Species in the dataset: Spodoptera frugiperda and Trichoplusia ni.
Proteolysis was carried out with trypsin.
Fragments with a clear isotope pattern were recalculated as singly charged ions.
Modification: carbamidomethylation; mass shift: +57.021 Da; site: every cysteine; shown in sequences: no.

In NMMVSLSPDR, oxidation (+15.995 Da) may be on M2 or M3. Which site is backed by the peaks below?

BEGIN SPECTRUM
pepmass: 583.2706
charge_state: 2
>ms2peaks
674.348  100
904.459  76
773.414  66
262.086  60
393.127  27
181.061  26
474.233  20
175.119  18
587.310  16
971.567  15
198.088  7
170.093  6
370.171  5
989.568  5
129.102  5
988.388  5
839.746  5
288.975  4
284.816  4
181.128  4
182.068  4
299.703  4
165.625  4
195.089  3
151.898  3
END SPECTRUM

So it is M2: NM[Oxidation]MVSLSPDR. Checked against b(2) at 262.086 and y(8) at 904.459: M2 fits, no fit for M3.

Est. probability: 99%
Identified fragments: 674.348 y(6), 904.459 y(8), 773.414 y(7), 262.086 b(2), 393.127 b(3), 474.233 y(4), 175.119 y(1), 587.310 y(5), 198.088 b(2)-CH4SO, 370.171 y(3)-NH3